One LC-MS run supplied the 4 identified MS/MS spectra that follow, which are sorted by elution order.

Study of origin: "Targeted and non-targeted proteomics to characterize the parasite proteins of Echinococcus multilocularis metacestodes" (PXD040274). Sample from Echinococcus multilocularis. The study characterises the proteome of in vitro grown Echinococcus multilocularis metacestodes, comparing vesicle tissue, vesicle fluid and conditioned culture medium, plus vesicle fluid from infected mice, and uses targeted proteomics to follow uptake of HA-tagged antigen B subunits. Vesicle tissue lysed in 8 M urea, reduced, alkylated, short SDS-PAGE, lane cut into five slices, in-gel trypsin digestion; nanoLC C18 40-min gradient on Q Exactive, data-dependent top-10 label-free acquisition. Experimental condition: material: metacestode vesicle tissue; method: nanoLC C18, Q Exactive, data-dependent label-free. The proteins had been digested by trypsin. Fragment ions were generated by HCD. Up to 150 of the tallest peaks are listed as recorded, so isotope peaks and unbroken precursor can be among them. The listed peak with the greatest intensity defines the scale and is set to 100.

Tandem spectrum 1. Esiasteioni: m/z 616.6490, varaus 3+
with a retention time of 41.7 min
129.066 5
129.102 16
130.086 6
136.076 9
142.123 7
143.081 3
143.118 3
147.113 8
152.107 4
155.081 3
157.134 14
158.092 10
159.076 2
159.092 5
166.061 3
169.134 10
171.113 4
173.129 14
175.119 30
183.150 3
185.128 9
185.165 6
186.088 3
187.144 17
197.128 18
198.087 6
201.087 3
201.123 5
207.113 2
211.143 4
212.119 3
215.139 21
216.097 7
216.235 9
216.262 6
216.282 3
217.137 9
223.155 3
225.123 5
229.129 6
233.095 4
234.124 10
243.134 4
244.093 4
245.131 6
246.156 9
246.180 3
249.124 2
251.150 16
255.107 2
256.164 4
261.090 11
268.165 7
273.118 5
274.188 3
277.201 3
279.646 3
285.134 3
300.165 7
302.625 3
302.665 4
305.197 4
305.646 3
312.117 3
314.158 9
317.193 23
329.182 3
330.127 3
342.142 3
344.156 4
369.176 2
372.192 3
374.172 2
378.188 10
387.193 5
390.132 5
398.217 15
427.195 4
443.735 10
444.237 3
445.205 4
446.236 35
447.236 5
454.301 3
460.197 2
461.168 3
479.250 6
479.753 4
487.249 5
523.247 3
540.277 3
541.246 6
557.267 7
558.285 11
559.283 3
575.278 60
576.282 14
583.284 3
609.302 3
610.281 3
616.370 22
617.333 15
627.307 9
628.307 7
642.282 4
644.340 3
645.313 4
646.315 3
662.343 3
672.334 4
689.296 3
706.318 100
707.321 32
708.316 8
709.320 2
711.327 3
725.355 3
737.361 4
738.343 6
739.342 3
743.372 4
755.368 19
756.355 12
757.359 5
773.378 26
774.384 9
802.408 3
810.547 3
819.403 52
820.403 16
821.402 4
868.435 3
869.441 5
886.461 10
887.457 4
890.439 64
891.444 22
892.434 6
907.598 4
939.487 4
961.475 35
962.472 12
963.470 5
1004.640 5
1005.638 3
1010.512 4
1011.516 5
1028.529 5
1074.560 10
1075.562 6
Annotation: 175.119 -> y1; 246.156 -> y2; 317.193 -> y3; 446.236 -> y4; 575.278 -> y5; 706.318 -> y6; 819.403 -> y7; 890.439 -> y8; 961.475 -> y9; 1074.560 -> y10; 215.139 -> b2; 487.249 -> b5; 558.285 -> b6; 645.313 -> b7; 773.378 -> b8; 886.461 -> b9; 1028.529 -> b11; 158.092 -> y1-NH3; 229.129 -> y2-NH3; 300.165 -> y3-NH3; 557.267 -> y5-H2O; 689.296 -> y6-NH3; 672.334 -> y13-NH3^2; 197.128 -> b2-H2O; 268.165 -> b3-H2O; 540.277 -> b6-H2O; 627.307 -> b7-H2O; 755.368 -> b8-H2O; 756.355 -> b8-NH3; 869.441 -> b9-NH3; 939.487 -> b10-H2O; 1011.516 -> b11-NH3; 187.144 -> a2; 143.081 -> int AA; 157.134 -> int LA-CO; 159.076 -> int AS; 185.128 -> int LA; 186.088 -> int NA; 198.087 -> int SQ-H2O; 201.087 -> int EA; 216.097 -> int SQ; 217.137 -> int IM-CO; 233.095 -> int ME-CO; 245.131 -> int IM; 255.107 -> int ASN-H2O; 256.164 -> int LAA; 261.090 -> int ME; 273.118 -> int ASN; 312.117 -> int EEA-H2O; 329.182 -> int SQL; 330.127 -> int EEA; 344.156 -> int ASNA; 374.172 -> int IME; 390.132 -> int MEE; 461.168 -> int MEEA; 447.236 -> y4 iso1; 559.283 -> b6 iso1; 576.282 -> y5 iso1; 628.307 -> b7-H2O iso1; 646.315 -> b7 iso1; 707.321 -> y6 iso1; 757.359 -> b8-NH3 iso1; 774.384 -> b8 iso1; 820.403 -> y7 iso1; 821.402 -> y7 iso2; 887.457 -> b9 iso1; 891.444 -> y8 iso1; 962.472 -> y9 iso1; 963.470 -> y9 iso2; 1075.562 -> y10 iso1
Candidate: LTASNASQLAAIMEEAAR isolated at M+1 - very strong, 99%
Molecular formula: C76H131N23O28S
Explained intensity: 68%
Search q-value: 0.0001
From protein: Talin 2 (EmuJ_001166200, A0A068XTY4)

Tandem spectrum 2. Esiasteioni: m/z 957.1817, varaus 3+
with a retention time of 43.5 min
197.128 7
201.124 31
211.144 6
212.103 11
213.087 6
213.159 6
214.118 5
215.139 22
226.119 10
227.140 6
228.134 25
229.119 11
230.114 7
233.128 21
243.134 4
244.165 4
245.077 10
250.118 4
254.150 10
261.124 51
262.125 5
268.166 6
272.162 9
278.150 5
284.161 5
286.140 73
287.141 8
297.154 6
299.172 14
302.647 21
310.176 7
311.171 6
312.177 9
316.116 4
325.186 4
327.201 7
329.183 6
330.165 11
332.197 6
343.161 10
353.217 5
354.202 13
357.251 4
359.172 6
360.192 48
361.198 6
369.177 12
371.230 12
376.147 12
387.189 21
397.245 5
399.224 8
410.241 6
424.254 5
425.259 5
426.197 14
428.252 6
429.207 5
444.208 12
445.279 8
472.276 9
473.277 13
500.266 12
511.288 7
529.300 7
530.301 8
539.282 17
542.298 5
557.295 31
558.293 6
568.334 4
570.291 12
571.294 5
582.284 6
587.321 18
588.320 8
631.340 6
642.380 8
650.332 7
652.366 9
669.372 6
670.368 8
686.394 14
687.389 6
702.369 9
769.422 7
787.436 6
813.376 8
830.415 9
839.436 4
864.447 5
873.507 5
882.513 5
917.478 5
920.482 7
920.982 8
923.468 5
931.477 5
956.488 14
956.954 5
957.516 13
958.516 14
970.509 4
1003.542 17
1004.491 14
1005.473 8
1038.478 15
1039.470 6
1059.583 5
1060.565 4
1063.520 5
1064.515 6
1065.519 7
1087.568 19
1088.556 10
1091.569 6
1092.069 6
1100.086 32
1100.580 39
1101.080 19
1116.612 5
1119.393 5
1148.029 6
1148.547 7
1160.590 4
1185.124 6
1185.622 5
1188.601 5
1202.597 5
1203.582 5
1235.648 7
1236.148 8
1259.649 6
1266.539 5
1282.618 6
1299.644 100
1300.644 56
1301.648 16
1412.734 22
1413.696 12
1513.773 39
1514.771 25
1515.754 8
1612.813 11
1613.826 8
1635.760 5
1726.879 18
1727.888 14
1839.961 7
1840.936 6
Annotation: 312.177 -> y2; 702.369 -> y5; 830.415 -> y6; 1087.568 -> y8; 1202.597 -> y9; 1299.644 -> y10; 650.332 -> y10^2; 1412.734 -> y11; 1513.773 -> y12; 1612.813 -> y13; 1726.879 -> y14; 1839.961 -> y15; 920.482 -> y15^2; 1100.086 -> y18^2; 1185.124 -> y20^2; 1235.648 -> y21^2; 286.140 -> b3; 399.224 -> b4; 500.266 -> b5; 557.295 -> b6; 670.368 -> b7; 1282.618 -> y10-NH3; 1091.569 -> y18-NH3^2; 539.282 -> b6-H2O; 652.366 -> b7-H2O; 371.230 -> a4; 472.276 -> a5; 529.300 -> a6; 642.380 -> a7; 254.150 -> int ITG-H2O; 268.166 -> int GLP; 272.162 -> int ITG; 327.201 -> int VIN; 330.165 -> int DIT; 360.192 -> int PYV; 387.189 -> int DITG; 428.252 -> int INVT; 473.277 -> int LPYV; 587.321 -> int PYVIN; 287.141 -> b3 iso1; 361.198 -> int PYV iso1; 530.301 -> a6 iso1; 558.293 -> b6 iso1; 588.320 -> int PYVIN iso1; 920.982 -> y15^2 iso1; 1092.069 -> y18-NH3^2 iso1; 1100.580 -> y18^2 iso1; 1101.080 -> y18^2 iso2; 1185.622 -> y20^2 iso1; 1236.148 -> y21^2 iso1; 1300.644 -> y10 iso1; 1301.648 -> y10 iso2; 1514.771 -> y12 iso1; 1613.826 -> y13 iso1; 1727.888 -> y14 iso1
Candidate: GIDITGLPYVINVTLPDEKQNYIHR isolated at M+1 - very strong, 99%
Molecular formula: C130H206N34O39
Explained intensity: 53%
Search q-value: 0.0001
From protein: ATP-dependent RNA helicase (EmuJ_000545600, A0A068Y0A4)

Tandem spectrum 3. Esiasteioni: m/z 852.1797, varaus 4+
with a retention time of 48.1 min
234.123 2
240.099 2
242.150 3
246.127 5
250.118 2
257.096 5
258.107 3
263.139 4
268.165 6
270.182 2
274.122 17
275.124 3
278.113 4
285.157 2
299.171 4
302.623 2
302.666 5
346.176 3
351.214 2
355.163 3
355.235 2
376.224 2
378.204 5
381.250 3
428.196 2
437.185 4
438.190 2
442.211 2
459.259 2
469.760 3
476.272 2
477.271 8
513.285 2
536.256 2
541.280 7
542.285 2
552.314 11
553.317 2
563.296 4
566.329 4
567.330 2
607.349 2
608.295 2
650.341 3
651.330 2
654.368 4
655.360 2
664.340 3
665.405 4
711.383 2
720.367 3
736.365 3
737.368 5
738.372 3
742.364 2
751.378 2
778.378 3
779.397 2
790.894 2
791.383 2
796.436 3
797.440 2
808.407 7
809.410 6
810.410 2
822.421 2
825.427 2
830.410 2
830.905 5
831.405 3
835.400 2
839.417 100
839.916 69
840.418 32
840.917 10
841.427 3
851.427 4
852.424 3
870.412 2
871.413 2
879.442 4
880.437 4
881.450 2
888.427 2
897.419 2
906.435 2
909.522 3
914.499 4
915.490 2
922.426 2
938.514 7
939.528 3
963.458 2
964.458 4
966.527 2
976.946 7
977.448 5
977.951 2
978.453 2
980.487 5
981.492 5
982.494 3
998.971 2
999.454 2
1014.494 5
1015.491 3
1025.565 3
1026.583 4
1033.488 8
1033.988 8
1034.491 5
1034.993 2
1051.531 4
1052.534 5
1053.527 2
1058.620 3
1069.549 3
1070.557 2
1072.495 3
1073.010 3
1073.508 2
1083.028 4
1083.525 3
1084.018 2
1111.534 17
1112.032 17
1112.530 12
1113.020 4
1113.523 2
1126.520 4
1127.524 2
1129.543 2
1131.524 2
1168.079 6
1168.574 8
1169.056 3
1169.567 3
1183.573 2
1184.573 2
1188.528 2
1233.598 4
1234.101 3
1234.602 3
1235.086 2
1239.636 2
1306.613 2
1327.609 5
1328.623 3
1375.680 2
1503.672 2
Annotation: 552.314 -> y4; 830.410 -> y6; 1014.494 -> y8; 1327.609 -> y11; 742.364 -> y12^2; 790.894 -> y13^2; 839.417 -> y14^2; 976.946 -> y16^2; 1033.488 -> y17^2; 1083.028 -> y18^2; 1111.534 -> y19^2; 1168.079 -> y20^2; 1233.598 -> y21^2; 1375.680 -> y24^2; 274.122 -> b2; 442.211 -> b4; 541.280 -> b5; 654.368 -> b6; 711.383 -> b7; 938.514 -> b9; 1069.549 -> b10; 1126.520 -> y9-NH3; 830.905 -> y14-NH3^2; 888.427 -> y15-NH3^2; 822.421 -> b8-NH3; 1051.531 -> b10-H2O; 1052.534 -> b10-NH3; 246.127 -> a2; 513.285 -> a5; 268.165 -> int PAV; 270.182 -> int VLG; 285.157 -> int GQV; 299.171 -> int LGQ; 351.214 -> int PPR; 378.204 -> int LYT; 381.250 -> int PAVL; 428.196 -> int C(+57.02)PAV; 566.329 -> int PAVLGQ; 664.340 -> int PPRPSE; 275.124 -> b2 iso1; 542.285 -> b5 iso1; 553.317 -> y4 iso1; 567.330 -> int PAVLGQ iso1; 831.405 -> y14-NH3^2 iso1; 839.916 -> y14^2 iso1; 840.418 -> y14^2 iso2; 840.917 -> y14^2 iso3; 977.448 -> y16^2 iso1; 977.951 -> y16^2 iso2; 978.453 -> y16^2 iso3; 1015.491 -> y8 iso1; 1033.988 -> y17^2 iso1; 1034.491 -> y17^2 iso2; 1034.993 -> y17^2 iso3; 1070.557 -> b10 iso1; 1083.525 -> y18^2 iso1; 1084.018 -> y18^2 iso2; 1112.032 -> y19^2 iso1; 1112.530 -> y19^2 iso2; 1127.524 -> y9-NH3 iso1; 1168.574 -> y20^2 iso1; 1234.101 -> y21^2 iso1; 1234.602 -> y21^2 iso2; 1328.623 -> y11 iso1
Candidate: LC(+57.02)PAVLGQVMIGVIC(+57.02)DPPRPSEPSYDLYTR isolated at M+2 - very strong, 99%
Molecular formula: C150H239N39O45S3
Explained intensity: 66%
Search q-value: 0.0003
From protein: alanine transaminase (EmuJ_000317500, A0A068XV98)

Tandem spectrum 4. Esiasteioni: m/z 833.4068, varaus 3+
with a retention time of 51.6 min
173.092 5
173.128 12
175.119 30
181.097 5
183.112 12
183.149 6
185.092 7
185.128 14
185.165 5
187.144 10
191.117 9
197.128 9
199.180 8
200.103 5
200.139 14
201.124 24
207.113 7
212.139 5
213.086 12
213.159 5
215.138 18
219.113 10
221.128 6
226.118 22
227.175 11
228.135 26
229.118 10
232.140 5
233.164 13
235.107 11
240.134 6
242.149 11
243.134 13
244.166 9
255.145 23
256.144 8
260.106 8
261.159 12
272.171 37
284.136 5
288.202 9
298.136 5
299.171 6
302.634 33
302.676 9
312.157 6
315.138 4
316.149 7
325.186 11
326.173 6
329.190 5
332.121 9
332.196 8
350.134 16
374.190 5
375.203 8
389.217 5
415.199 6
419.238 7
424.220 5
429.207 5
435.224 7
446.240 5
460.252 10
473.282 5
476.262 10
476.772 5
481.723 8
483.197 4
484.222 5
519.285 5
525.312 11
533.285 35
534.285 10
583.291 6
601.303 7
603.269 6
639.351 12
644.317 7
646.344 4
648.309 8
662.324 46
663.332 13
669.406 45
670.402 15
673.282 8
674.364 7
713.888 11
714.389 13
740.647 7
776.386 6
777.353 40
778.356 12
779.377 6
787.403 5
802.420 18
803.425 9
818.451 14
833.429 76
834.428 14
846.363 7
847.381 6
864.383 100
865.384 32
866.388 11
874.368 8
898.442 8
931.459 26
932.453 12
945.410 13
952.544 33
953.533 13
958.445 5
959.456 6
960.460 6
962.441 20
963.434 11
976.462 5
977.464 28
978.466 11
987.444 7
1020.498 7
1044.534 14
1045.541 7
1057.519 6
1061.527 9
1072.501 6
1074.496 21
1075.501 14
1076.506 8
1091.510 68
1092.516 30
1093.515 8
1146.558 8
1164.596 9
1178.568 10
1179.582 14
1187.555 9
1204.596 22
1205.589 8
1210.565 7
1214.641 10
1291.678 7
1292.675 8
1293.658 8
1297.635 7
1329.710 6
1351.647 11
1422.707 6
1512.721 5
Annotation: 175.119 -> y1; 272.171 -> y2; 419.238 -> y3; 476.262 -> y4; 533.285 -> y5; 662.324 -> y6; 777.353 -> y7; 864.383 -> y8; 977.464 -> y9; 1091.510 -> y10; 1204.596 -> y11; 1351.647 -> y12; 1422.707 -> y13; 201.124 -> b2; 316.149 -> b3; 648.309 -> b6; 962.441 -> b9; 1146.558 -> b11; 255.145 -> y2-NH3; 644.317 -> y6-H2O; 846.363 -> y8-H2O; 959.456 -> y9-H2O; 960.460 -> y9-NH3; 1074.496 -> y10-NH3; 1187.555 -> y11-NH3; 183.112 -> b2-H2O; 298.136 -> b3-H2O; 874.368 -> b8-NH3; 945.410 -> b9-NH3; 1057.519 -> b10-H2O; 173.128 -> a2; 185.128 -> int AL; 191.117 -> int AF-CO; 200.139 -> int LN-CO; 219.113 -> int AF; 228.135 -> int LN; 233.164 -> int FL-CO; 261.159 -> int FL; 332.196 -> int LAF; 350.134 -> int SDF; 375.203 -> int FLN; 446.240 -> int AFLN; 534.285 -> y5 iso1; 663.332 -> y6 iso1; 778.356 -> y7 iso1; 865.384 -> y8 iso1; 866.388 -> y8 iso2; 978.466 -> y9 iso1; 1075.501 -> y10-NH3 iso1; 1076.506 -> y10-NH3 iso2; 1092.516 -> y10 iso1; 1093.515 -> y10 iso2
Candidate: LSDFNAGWALAFLNLSDEGGFPR isolated at M+1 - very strong, 99%
Molecular formula: C115H165N29O34
Explained intensity: 49%
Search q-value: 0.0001
From protein: Alpha-galactosidase (EmuJ_000340500, A0A068Y1K3)